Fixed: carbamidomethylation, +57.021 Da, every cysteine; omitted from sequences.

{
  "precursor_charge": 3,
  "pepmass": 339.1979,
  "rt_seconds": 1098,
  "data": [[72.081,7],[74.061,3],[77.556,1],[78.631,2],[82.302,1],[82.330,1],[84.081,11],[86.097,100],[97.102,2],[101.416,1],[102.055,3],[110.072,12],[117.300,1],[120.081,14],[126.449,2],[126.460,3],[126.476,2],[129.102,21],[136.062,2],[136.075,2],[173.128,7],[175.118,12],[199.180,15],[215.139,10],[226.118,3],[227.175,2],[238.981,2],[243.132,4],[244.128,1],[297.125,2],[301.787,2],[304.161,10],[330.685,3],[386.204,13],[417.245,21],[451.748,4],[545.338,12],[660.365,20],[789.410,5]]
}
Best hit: LLEDKLER - 99%
Precursor mass error: +0.9 ppm; Intensity explained: 73%; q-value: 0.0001; Protein match: Uncharacterized protein (SMACR_04623, A0A8S9A3M3); Organism: Sordaria macrospora; Precursor neutral mass: 1014.572 Da; Residues whose order the peaks leave open: none
Interpreted peaks: 175.12 -> y1, 304.16 -> y2, 417.25 -> y3, 545.34 -> y4, 660.37 -> y5, 330.69 -> y5 2+, 789.41 -> y6, 451.75 -> y7 2+, 227.18 -> b2, 386.20 -> y6-H2O 2+, 199.18 -> a2, 215.14 -> int LE-CO, 243.13 -> int LE, 244.13 -> int DK, 84.08 -> K-NH3 immonium, 86.10 -> L/I immonium, 102.06 -> E immonium

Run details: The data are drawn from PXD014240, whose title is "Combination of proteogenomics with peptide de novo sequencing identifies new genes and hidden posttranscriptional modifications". Derived from Sordaria macrospora. Sample conditions: strain: R19027 (wild type); genotype: wild type; genome: PRJNA391581; material: mycelium; time: 7 days; medium: BMM liquid medium; method: trypsin digestion, pH 8. The digestion used trypsin.